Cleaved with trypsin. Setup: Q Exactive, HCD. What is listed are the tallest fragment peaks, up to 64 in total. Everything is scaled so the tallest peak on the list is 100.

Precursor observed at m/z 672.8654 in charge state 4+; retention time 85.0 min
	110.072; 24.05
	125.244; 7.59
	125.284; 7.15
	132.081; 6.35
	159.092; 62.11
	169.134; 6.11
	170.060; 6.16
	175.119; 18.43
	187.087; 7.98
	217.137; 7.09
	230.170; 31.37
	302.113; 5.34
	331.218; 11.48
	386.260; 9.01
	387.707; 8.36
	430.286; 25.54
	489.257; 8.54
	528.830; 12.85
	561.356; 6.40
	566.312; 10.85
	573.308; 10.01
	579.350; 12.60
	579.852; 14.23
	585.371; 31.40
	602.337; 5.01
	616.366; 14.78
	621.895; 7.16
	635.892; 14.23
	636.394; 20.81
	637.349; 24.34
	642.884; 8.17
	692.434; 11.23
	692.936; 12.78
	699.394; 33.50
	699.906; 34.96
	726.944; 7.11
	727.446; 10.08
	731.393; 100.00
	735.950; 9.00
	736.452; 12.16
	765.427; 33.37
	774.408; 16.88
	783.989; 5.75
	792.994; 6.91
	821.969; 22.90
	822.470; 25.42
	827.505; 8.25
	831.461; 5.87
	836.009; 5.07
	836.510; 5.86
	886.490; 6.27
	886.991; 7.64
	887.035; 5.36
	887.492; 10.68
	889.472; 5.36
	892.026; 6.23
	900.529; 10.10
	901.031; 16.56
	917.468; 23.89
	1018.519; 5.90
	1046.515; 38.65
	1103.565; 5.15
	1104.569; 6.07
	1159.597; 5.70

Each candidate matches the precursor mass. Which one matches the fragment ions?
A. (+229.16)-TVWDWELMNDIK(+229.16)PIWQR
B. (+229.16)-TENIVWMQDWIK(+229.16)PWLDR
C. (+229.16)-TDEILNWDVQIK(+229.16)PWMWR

Option A.

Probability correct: 99%
Ions assigned: 159.09 = imm W, 175.12 = y1, 230.17 = intact tag, 302.11 = int(WD), 331.22 = b1, 430.29 = b2, 489.26 = y3, 528.83 = y6²⁺, 585.37 = y7²⁺, 602.34 = y4, 616.37 = b3, 642.88 = y8²⁺, 699.39 = y5, 699.91 = y9²⁺, 731.39 = b4, 765.43 = y10²⁺, 821.97 = y11²⁺, 822.47 = y11²⁺+i, 886.49 = y12²⁺, 886.99 = y12²⁺+i, 889.47 = a5, 917.47 = b5, 1018.52 = a6, 1046.52 = b6, 1159.60 = b7
Likely also present: (+229.16)-IDDLK(+229.16)GGLLSLSELHAFMLR, charge 4, m/z 672.39; its peaks: 566.31 = y4, 573.31 = b3, 637.35 = y5, 774.41 = y6, 887.49 = y7, 1103.57 = y9